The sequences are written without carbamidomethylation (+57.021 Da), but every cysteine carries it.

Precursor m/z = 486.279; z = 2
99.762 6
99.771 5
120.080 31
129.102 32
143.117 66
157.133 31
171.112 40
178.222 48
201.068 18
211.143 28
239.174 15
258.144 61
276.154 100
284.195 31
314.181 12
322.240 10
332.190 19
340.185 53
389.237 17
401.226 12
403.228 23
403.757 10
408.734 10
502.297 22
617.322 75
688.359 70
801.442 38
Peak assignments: y1-H2O = 129.102, a2 = 143.117, b2 = 171.112, b3 = 284.195, y3-H2O = 314.181, y3 = 332.190, y8²⁺ = 401.226, y4 = 403.228, y5 = 502.297, y6 = 617.322, y7 = 688.359, y8 = 801.442
Match: GLLADVAQGK, probability 0.99
Elemental formula: C42H74N12O14
Matched intensity: 50%
Backbone bonds with an ion: 6 of 9
Protein: Phospho-2-dehydro-3-deoxyheptonate aldolase AroG (aroG, A0R033)
Measured neutral mass: 970.543 Da
Stretches of unproven order: G1-L2, Q8-K10

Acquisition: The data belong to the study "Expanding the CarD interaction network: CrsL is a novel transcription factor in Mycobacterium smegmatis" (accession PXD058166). Sample: Mycolicibacterium smegmatis. The sample: material: cells; genotype: ApeB-FLAG; treatment: anhydrotetracycline induction; dose: 10 ng/mL anhydrotetracycline; time: stationary phase (24 h); medium: Middlebrook 7H9 with 0.2% glycerol and 0.05% Tween 80; extract: anti-FLAG immunoprecipitation eluate. Proteolysis: trypsin. Fragmentation was carried out by HCD, with Orbitrap Fusion Lumos as the instrument.